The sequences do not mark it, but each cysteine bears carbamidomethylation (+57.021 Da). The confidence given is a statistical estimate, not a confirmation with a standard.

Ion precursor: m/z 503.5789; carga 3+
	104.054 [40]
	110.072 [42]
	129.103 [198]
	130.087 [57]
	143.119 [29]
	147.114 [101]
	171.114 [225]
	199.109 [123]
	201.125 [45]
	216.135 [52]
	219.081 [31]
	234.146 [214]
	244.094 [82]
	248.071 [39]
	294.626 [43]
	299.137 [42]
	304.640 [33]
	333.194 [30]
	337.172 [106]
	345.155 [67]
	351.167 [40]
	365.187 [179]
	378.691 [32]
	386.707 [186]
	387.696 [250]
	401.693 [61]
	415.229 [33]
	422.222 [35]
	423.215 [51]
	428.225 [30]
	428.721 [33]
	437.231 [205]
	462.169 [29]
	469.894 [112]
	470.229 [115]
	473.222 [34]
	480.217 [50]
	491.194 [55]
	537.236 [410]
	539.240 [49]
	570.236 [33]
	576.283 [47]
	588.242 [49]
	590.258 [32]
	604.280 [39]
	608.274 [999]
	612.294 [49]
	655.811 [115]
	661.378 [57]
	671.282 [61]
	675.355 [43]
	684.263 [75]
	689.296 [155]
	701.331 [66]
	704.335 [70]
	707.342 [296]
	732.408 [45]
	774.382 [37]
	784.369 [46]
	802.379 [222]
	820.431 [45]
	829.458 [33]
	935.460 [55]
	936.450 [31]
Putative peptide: TPSCKDIVAGDMSK
Confidence: 99%
Close rivals: none
Formula: C61H105N17O23S2
Monoisotopic mass: 1507.7011 Da
Matched intensity: 72%
Organism: Homo sapiens
Residues the ladder does not order: C4-K5
Explained peaks: {"y1": 147.11, "y2": 234.15, "y3": 365.19, "y4": 480.22, "y5": 537.24, "y6": 608.27, "y6 2+": 304.64, "y7": 707.34, "y8": 820.43, "y9": 935.46, "y11 2+": 612.29, "y12 2+": 655.81, "y13 2+": 704.34, "y13 3+": 469.89, "b2": 199.11, "b6": 689.30, "b6 2+": 345.16, "b7": 802.38, "b7 2+": 401.69, "y1-H2O": 129.10, "y1-NH3": 130.09, "y2-H2O": 216.14, "y6-H2O": 590.26, "b6-H2O": 671.28, "b7-H2O": 784.37, "a2": 171.11, "a7": 774.38, "internal MS": 219.08, "internal AGD": 244.09, "internal SC": 248.07, "internal PSCK": 473.22, "internal SCKD": 491.19, "internal PSCKDI": 701.33, "imm. M": 104.05, "y13 3+ isotope": 470.23}

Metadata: The analysed material came from Homo sapiens. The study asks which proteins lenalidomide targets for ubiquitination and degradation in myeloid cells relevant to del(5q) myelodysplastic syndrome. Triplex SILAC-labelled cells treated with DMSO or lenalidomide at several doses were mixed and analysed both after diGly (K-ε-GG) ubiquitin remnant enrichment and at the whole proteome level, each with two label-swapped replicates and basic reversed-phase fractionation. Recorded for this sample: extract: whole proteome; method: triplex SILAC (light/medium/heavy), basic reversed-phase fractionation, Q Exactive; silac mix: light DMSO, medium lenalidomide 1 uM, heavy lenalidomide 10 uM; fraction: 15. Proteolytic enzyme: trypsin. The data were collected using HCD fragmentation.